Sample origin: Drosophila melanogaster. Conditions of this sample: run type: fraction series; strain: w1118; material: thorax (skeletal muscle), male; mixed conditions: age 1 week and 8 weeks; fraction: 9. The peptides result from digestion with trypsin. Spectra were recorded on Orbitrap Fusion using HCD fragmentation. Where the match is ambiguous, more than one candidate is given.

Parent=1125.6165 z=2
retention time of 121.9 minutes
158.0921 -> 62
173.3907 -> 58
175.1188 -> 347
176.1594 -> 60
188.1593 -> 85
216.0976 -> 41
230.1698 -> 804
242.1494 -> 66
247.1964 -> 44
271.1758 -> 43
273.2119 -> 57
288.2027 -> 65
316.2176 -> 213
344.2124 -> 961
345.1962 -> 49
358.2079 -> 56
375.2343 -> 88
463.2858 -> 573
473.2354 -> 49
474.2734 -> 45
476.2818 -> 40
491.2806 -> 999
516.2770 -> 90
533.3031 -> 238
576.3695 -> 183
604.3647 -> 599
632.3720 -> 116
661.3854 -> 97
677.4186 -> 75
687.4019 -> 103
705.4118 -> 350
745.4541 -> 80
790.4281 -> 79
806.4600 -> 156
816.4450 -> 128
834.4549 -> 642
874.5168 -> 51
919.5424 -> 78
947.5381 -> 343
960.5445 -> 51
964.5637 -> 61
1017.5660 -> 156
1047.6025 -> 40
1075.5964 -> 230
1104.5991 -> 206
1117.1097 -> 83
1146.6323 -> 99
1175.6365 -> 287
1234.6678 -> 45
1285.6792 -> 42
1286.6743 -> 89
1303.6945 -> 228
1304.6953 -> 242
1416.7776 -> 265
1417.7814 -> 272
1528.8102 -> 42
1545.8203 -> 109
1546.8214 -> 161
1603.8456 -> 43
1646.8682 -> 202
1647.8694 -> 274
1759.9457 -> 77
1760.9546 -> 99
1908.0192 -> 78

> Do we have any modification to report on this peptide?
Yes. On the peptide: a TMT 6/10/11-plex tag on the N-terminus.

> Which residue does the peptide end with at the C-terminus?
Arginine, i.e. R.

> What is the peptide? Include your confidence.
(+229.16)-NFLTELQASGSQLVGTSLR (confidence 99%)

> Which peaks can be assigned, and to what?
175.12 -> y1, 288.20 -> y2, 375.23 -> y3, 476.28 -> y4, 533.30 -> y5, 632.37 -> y6, 745.45 -> y7, 960.54 -> y9, 1017.57 -> y10, 1104.60 -> y11, 1175.64 -> y12, 1303.69 -> y13, 1416.78 -> y14, 1545.82 -> y15, 1646.87 -> y16, 1759.95 -> y17, 344.21 -> b1, 491.28 -> b2, 604.36 -> b3, 705.41 -> b4, 834.45 -> b5, 947.54 -> b6, 1075.60 -> b7, 1146.63 -> b8, 158.09 -> y1-17, 271.18 -> y2-17, 358.21 -> y3-17, 516.28 -> y5-17, 1285.68 -> y13-18, 1286.67 -> y13-17, 687.40 -> b4-18, 816.45 -> b5-18, 316.22 -> a1, 463.29 -> a2, 576.37 -> a3, 677.42 -> a4, 806.46 -> a5, 919.54 -> a6, 1047.60 -> a7, 1117.11 -> parent-17^2, 216.10 -> int(SQ), 242.15 -> int(LQ), 230.17 -> intact tag, 1304.70 -> y13 M+1, 1417.78 -> y14 M+1, 1546.82 -> y15 M+1, 1647.87 -> y16 M+1, 1760.95 -> y17 M+1

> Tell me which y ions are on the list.
y1, y2, y3, y4, y5, y6, y7, y9, y10, y11, y12, y13, y14, y15, y16 and y17.